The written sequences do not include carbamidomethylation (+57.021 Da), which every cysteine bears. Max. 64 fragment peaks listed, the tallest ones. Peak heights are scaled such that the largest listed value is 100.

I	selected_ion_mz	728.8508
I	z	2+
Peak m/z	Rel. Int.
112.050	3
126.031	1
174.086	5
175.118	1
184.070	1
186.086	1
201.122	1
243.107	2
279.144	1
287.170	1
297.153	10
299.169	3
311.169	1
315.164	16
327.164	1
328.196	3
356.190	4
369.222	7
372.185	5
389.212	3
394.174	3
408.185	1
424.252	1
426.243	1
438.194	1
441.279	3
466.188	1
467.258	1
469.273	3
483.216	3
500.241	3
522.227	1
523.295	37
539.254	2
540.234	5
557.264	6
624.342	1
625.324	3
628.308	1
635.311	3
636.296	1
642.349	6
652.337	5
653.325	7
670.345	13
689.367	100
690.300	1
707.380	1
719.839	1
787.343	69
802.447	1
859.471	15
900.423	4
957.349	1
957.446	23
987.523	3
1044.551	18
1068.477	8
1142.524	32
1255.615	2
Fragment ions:
- a2, 174.086
- y1, 175.118
- b2-H2O, 184.070
- int. GQ, 186.086
- int. SL, 201.122
- int. GQG, 243.107
- a3, 287.170
- b3-H2O, 297.153
- int. LGQ, 299.169
- b3, 315.164
- int. LGQG, 356.190
- y3, 369.222
- b4, 372.185
- y7++, 394.174
- y4, 426.243
- b5-NH3, 483.216
- b5, 500.241
- y5, 523.295
- b6-H2O, 539.254
- b6-NH3, 540.234
- b6, 557.264
- y12++, 628.308
- a7, 642.349
- b7-H2O, 652.337
- b7-NH3, 653.325
- b7, 670.345
- y7-H3PO4, 689.367
- y6, 690.300
- precursor-H2O++, 719.839
- y7, 787.343
- y8-H3PO4, 802.447
- y9-H3PO4, 859.471
- y8, 900.423
- y9, 957.446
- y10-H3PO4, 987.523
- y11-H3PO4, 1044.551
- y10-NH3, 1068.477
- y11, 1142.524
- y12, 1255.615
Proposed sequence: NSLGQGIPS(+79.97)PGPPR
Posterior probability: 99%
Alternative assignments: none
PTMs: phosphorylation on S9
Molecular formula: C59H98N19O22P
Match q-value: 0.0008
Neutral mass: 1455.687 Da
Order taken from the database: N1-S2

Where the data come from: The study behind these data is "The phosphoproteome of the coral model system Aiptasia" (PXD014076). organism=Exaiptasia diaphana. Experimental condition: material: whole anemones; extract: TiO2 phosphopeptide enrichment after high pH fractionation. The enzyme used for digestion was trypsin. Fragment m/z values are singly charged equivalents where a charge could be assigned, and as recorded otherwise.